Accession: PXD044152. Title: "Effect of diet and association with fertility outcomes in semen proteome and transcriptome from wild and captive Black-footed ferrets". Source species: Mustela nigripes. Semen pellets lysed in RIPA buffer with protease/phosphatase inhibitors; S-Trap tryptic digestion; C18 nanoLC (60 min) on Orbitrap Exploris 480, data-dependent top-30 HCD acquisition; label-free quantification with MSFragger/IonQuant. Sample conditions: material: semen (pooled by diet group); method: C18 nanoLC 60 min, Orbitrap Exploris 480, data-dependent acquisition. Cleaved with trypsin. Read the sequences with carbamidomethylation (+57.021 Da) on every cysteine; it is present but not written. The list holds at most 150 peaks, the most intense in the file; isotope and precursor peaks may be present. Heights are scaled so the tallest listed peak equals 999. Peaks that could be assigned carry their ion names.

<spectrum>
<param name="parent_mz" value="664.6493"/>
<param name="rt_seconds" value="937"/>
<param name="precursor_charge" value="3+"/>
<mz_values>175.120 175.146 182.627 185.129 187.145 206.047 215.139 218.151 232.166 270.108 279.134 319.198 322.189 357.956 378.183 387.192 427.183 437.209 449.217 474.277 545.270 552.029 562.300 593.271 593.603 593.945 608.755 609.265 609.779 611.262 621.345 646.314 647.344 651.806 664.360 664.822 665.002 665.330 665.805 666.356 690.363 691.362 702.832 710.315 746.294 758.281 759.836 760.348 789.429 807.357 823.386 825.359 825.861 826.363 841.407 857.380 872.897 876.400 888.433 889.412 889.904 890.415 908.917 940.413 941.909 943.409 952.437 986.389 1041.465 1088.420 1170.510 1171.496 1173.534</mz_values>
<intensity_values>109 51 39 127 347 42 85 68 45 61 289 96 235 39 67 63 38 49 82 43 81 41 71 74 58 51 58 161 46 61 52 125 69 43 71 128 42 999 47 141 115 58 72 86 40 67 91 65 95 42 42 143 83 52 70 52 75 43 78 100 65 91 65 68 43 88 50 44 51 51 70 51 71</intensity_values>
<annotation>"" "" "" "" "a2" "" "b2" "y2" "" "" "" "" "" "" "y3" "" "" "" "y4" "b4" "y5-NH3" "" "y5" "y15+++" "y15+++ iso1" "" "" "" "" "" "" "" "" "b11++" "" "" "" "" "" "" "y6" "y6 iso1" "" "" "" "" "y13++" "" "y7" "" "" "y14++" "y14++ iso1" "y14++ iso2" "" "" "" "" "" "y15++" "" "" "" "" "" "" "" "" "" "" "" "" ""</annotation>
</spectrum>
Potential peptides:
1. TLKMDCSETHVQLACAK, probability 99%
PTMs: only the fixed ones
Elemental formula: C81H138N24O28S3
Precursor mass error: -0.7 ppm
Matched intensity: 26%
Cleavages seen: 9 of 16
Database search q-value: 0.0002
Order not fixed by the main ion series: T1-L2, D5-H10, A16-K17